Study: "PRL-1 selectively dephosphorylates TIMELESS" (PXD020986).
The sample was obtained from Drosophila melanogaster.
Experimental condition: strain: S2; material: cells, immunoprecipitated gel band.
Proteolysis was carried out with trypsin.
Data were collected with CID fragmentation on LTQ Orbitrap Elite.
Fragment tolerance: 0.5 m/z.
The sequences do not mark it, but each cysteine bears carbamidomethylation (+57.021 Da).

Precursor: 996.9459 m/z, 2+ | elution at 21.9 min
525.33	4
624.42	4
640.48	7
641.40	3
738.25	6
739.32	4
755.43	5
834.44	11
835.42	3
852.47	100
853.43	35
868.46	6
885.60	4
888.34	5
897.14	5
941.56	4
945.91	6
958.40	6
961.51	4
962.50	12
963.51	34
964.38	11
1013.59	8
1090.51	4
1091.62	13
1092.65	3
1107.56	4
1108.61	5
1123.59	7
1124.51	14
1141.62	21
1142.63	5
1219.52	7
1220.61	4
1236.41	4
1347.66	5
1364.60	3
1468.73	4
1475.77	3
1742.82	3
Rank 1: SIDGQQQQQQPDDYQSK
Est. probability: 99%
Other candidates: none found
Molecular formula: C81H125N25O34
Calculated monoisotopic mass: 1991.8821 Da
Matched intensity: 85%
Bond coverage: 8 of 16
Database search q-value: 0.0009
Protein match: Protein lingerer (lig, Q86S05)
Protein's organism: Drosophila melanogaster
Observed mass: 1991.877 Da
Termini: one end was not made by the enzyme
Order not fixed by the main ion series: S1-I2, D3-Q6, Y14-K17
Fragment matches: 525.33 is y4, 640.48 is y5, 641.40 is y5 13C, 755.43 is y6, 834.44 is y7-H2O, 852.47 is y7, 853.43 is y7 13C, 868.46 is b8-NH3, 885.60 is b8, 897.14 is y15 2+, 962.50 is y8-H2O, 963.51 is y8-NH3, 964.38 is y8-NH3 13C, 1013.59 is b9, 1090.51 is y9-H2O, 1091.62 is y9-NH3, 1092.65 is y9-NH3 13C, 1108.61 is y9, 1123.59 is b10-H2O, 1124.51 is b10-NH3, 1141.62 is b10, 1142.63 is b10 13C, 1347.66 is y11-NH3, 1364.60 is y11, 1468.73 is b13, 1475.77 is y12-NH3, 1742.82 is b15-NH3